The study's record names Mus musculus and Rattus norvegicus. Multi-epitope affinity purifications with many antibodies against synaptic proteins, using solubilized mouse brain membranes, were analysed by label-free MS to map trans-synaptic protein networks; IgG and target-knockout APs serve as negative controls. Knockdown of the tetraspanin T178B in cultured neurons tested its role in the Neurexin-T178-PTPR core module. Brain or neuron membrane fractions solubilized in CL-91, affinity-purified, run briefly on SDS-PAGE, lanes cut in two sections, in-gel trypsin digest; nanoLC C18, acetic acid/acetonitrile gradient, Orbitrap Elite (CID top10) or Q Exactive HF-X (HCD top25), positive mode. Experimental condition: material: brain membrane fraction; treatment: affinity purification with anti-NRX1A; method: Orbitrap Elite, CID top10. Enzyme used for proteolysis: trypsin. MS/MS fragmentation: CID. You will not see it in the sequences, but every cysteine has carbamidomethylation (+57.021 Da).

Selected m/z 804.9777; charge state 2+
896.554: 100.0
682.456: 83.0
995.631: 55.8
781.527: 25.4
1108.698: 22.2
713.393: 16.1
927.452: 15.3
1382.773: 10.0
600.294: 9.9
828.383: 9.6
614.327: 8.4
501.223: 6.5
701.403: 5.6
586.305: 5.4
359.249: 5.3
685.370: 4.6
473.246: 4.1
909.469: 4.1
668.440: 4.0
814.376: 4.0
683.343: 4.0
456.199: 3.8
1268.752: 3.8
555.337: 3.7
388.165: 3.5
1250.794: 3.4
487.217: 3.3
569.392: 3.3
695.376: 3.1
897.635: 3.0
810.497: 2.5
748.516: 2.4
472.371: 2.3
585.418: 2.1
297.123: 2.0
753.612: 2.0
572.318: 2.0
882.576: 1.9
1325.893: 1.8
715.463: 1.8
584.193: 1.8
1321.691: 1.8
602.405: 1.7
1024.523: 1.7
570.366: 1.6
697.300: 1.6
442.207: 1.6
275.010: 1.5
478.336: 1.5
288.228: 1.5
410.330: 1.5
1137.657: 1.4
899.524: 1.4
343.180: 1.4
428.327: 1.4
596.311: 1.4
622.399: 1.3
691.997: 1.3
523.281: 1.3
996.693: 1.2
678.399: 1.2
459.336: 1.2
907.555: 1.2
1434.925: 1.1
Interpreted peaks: [(359.249, "y3"), (388.165, "int LGGC"), (585.418, "y5"), (596.311, "b6-H2O"), (614.327, "b6"), (682.456, "y6"), (695.376, "b7-H2O"), (713.393, "b7"), (781.527, "y7"), (896.554, "y8"), (909.469, "b9-H2O"), (995.631, "y9"), (1024.523, "b10"), (1108.698, "y10"), (1137.657, "b11"), (1268.752, "y11"), (1382.773, "y13")]
Ranked matches:
1. LLGGCLVDVPLLALR, probability 0.99
Precursor error: -1.5 ppm | Explained intensity: 71% | Bond coverage: 10 of 14 | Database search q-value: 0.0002 | Neutral mass: 1607.941 Da